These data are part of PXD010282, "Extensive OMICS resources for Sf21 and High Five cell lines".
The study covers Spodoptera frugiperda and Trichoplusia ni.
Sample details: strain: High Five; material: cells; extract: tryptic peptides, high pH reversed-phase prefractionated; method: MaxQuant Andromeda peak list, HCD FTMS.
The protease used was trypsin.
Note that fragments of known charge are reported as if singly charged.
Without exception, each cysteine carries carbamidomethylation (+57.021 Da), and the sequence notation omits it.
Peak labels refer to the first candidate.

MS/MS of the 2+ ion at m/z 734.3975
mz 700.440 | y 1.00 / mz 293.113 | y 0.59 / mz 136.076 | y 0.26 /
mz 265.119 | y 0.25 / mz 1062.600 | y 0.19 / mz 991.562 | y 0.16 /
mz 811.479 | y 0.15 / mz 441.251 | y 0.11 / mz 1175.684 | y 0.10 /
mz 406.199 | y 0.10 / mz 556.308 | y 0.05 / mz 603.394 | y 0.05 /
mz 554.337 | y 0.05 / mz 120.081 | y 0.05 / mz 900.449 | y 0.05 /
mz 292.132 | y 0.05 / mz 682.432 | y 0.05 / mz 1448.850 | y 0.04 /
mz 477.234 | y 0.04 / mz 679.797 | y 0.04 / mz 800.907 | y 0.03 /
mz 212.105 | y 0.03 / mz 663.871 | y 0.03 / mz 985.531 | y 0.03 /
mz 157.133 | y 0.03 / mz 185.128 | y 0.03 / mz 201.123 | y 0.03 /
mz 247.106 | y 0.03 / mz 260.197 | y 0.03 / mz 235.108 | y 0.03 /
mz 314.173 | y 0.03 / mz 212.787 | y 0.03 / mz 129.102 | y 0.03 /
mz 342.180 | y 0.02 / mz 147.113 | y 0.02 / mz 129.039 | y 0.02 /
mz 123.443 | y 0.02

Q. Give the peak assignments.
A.
| m/z | ion |
|---|---|
| 120.081 | imm. F |
| 129.102 | y(1)-H2O |
| 136.076 | imm. Y |
| 147.113 | y(1) |
| 157.133 | internal IA-CO |
| 185.128 | internal IA |
| 235.108 | internal AY |
| 260.197 | y(2) |
| 265.119 | a(2) |
| 292.132 | internal YQ |
| 293.113 | b(2) |
| 314.173 | internal EIA |
| 342.180 | internal PPF |
| 406.199 | b(3) |
| 441.251 | internal PPFV |
| 477.234 | b(4) |
| 554.337 | internal PPFVL |
| 700.440 | y(6) |
| 811.479 | y(7)-NH3 |
| 991.562 | y(8) |
| 1062.600 | y(9) |
| 1175.684 | y(10) |

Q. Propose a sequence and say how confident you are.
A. YEIAYQPPFVLK
How sure: 0.99